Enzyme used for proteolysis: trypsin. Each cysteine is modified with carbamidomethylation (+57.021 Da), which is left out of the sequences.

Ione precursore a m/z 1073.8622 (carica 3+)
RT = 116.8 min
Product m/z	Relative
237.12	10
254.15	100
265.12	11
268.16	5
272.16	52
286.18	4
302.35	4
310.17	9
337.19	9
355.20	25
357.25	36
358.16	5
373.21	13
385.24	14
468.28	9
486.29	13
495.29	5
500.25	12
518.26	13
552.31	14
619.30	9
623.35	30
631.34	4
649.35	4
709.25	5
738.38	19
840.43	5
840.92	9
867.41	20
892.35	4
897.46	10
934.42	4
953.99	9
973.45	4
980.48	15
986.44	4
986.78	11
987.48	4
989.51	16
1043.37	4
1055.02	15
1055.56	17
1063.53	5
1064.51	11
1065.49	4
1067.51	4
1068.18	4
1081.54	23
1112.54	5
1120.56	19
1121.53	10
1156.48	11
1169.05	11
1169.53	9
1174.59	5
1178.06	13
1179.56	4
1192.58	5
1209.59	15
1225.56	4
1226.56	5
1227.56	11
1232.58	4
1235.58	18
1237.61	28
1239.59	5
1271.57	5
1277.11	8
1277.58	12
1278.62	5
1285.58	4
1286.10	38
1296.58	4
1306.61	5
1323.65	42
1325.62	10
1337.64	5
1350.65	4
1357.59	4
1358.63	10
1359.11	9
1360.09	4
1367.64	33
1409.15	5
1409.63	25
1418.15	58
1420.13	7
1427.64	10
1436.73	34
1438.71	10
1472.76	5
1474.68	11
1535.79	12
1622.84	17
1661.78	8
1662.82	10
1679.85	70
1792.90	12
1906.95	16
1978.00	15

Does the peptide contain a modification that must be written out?
The answer is no.

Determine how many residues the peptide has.
The peptide is 30 residues long.

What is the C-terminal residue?
Residue: lysine (K).

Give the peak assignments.
310.17  y2 +YK
495.29  y4 +GK
552.31  y5 +G
623.35  y6 +A
738.38  y7 +D
867.41  y8 +E
1081.54  y10 +TL
1209.59  y11 +Q
1323.65  y12 +N
1436.73  y13 +L
1535.79  y14 +V
1622.84  y15 +S
1679.85  y16 +G
840.43  y16²⁺
1792.90  y17 +I
1906.95  y18 +N
953.99  y18²⁺
1978.00  y19 +A
989.51  y19²⁺
1055.02  y20²⁺ +M
1120.56  y21²⁺ +M
1178.06  y22²⁺ +D
1235.58  y23²⁺ +D
1286.10  y24²⁺ +T
1367.64  y25²⁺ +Y
1418.15  y26²⁺ +T
1474.68  y27²⁺ +I
272.16  b3 +LSA
385.24  b4 +I
486.29  b5 +T
649.35  b6 +Y
1427.64  b13
1063.53  y10-H2O
1064.51  y10-NH3
1192.58  y11-NH3
1306.61  y12-NH3
1662.82  y16-NH3
1169.05  y22-H2O²⁺
1169.53  y22-NH3²⁺
1226.56  y23-H2O²⁺
1277.11  y24-H2O²⁺
1277.58  y24-NH3²⁺
1358.63  y25-H2O²⁺
1359.11  y25-NH3²⁺
1409.15  y26-H2O²⁺
1409.63  y26-NH3²⁺
254.15  b3-H2O
468.28  b5-H2O
631.34  b6-H2O
357.25  a4
1068.18  parent-NH3³⁺
237.12  internal TY-CO
265.12  internal TY
268.16  internal AIT-H2O
286.18  internal AIT
373.21  internal SAIT

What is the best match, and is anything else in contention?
{"LSAITYTDDMMANIGSVLNQTLEDAGGKYK": "99%"}